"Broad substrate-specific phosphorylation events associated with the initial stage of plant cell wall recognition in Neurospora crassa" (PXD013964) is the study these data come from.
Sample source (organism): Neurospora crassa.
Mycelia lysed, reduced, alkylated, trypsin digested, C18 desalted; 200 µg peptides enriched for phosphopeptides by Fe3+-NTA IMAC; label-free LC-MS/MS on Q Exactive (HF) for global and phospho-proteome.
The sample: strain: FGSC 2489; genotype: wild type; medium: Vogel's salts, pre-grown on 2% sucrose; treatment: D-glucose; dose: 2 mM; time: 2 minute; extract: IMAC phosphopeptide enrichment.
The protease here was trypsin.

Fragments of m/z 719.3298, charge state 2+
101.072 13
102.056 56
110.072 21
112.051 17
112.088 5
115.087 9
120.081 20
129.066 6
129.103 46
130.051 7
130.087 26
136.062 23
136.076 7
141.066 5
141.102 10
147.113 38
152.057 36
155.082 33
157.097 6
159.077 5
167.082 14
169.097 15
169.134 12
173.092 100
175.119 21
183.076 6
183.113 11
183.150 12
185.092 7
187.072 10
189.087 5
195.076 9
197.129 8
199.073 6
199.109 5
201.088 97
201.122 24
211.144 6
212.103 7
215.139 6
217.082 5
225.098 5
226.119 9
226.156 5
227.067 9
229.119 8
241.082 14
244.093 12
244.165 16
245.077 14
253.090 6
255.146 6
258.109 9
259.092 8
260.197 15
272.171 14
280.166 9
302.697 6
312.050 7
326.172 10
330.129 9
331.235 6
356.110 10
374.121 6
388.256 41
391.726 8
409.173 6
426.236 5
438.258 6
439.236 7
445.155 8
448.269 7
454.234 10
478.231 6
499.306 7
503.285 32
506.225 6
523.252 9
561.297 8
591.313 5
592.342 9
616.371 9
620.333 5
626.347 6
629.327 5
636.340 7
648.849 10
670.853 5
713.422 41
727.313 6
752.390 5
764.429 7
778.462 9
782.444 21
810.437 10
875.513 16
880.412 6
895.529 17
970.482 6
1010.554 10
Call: AEEDLS[Phospho]PIDGALK
Match confidence: very high
Lower-ranked matches: none
Modified residues: phosphorylation on S6; Monoisotopic mass: 1436.6436 Da; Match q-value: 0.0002; Neutral mass: 1436.645 Da
Peak annotations: immonium E at 102.056; y1-H2O at 129.103; y1-NH3 at 130.087; y1 at 147.113; a2 at 173.092; b2-H2O at 183.076; b2 at 201.088; internal DGA at 244.093; y2 at 260.197; internal PID at 326.172; b3 at 330.129; y3 at 331.235; internal EED-H2O at 356.110; internal EED at 374.121; y4 at 388.256; y8-H3PO4^2 at 391.726; b4 at 445.155; y9-H3PO4^2 at 448.269; internal PIDGA at 454.234; y5 at 503.285; y6 at 616.371; y7 at 713.422; y8-H3PO4 at 782.444; y8 at 880.412; y9-H3PO4 at 895.529; y10-H3PO4 at 1010.554